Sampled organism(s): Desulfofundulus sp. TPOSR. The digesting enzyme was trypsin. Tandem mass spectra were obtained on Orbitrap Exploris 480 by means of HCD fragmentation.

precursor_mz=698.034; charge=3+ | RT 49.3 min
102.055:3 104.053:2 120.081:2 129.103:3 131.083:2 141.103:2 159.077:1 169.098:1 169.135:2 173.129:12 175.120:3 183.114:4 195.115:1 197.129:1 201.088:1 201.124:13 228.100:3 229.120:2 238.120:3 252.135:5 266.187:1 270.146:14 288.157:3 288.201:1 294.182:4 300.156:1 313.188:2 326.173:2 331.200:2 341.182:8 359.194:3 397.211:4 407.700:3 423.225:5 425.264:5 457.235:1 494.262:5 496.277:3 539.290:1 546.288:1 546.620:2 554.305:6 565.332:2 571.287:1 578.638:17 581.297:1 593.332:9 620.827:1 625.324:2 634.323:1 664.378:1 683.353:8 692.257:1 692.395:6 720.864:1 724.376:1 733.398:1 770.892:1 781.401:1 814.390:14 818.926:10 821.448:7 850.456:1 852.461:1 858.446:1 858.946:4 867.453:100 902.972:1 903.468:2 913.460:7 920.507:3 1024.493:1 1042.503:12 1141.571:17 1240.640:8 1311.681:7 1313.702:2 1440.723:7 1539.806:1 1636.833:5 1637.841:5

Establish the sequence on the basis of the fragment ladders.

The precursor has m/z 698.034 and charge 3+, which gives a neutral mass of 2091.080 Da.

y series, read from the C-terminus, starting from water plus a proton (19.018):
y1 175.120: +156.102 = R
y2 288.201: +113.081 = L/I
y3 425.264: +137.063 = H
y4 554.305: +129.041 = E
y5 683.353: +129.048 = E
y6 814.390: +131.037 = M
y7 913.460: +99.070 = V
y8 1042.503: +129.043 = E
y9 1141.571: +99.068 = V
y10 1240.640: +99.069 = V
y11 1311.681: +71.041 = A
y12 1440.723: +129.042 = E
y14 1636.833: +196.110 = maybe P + V; order not shown
Remaining mass between the last y ion and MH+: 455.25 = a gap that this step does not resolve

Beginning at a proton (1.007), read the b ions from the N-terminus:
b2 201.124: +200.117 = maybe L/I + S, or T + V; order not shown
b3 288.157: +87.033 = S
b4 359.194: +71.037 = A

From b 359.194, y 1636.833 and the neutral mass: 97.07 = P

Sequence with mass gaps: (200.117 Da)SAP(196.110 Da)EAVVEVMEEHLR. Any L could be I.

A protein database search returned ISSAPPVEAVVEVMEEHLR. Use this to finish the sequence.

200.117 = IS (calculated 200.116)
196.110 = PV (calculated 196.121)
Peptide mass: 2091.067 Da (calculated).

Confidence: 99%
Marked peaks:
m/z 175.12: y1
m/z 288.20: y2
m/z 425.26: y3
m/z 554.31: y4
m/z 683.35: y5
m/z 814.39: y6
m/z 407.70: y6^2
m/z 913.46: y7
m/z 457.24: y7^2
m/z 1042.50: y8
m/z 1141.57: y9
m/z 571.29: y9^2
m/z 1240.64: y10
m/z 620.83: y10^2
m/z 1311.68: y11
m/z 1440.72: y12
m/z 720.86: y12^2
m/z 1636.83: y14
m/z 818.93: y14^2
m/z 867.45: y15^2
m/z 902.97: y16^2
m/z 201.12: b2
m/z 288.16: b3
m/z 359.19: b4
m/z 1024.49: y8-H2O
m/z 858.45: y15-H2O^2
m/z 858.95: y15-NH3^2
m/z 183.11: b2-H2O
m/z 270.15: b3-H2O
m/z 341.18: b4-H2O
m/z 173.13: a2
m/z 331.20: a4
m/z 131.08: SA-CO internal
m/z 141.10: AP-CO internal
m/z 159.08: SA internal
m/z 169.10: AP internal
m/z 169.14: PV-CO internal
m/z 195.12: PP internal
m/z 197.13: PV internal
m/z 201.09: EA internal
m/z 229.12: VE internal
m/z 294.18: PPV internal
m/z 300.16: VEA internal
m/z 326.17: PVE internal
m/z 397.21: PVEA internal
m/z 423.23: PPVE internal
m/z 494.26: PPVEA internal
m/z 496.28: PVEAV internal
m/z 593.33: PPVEAV internal
m/z 102.06: E immonium
m/z 104.05: M immonium
m/z 903.47: y16^2 iso1
m/z 1637.84: y14 iso1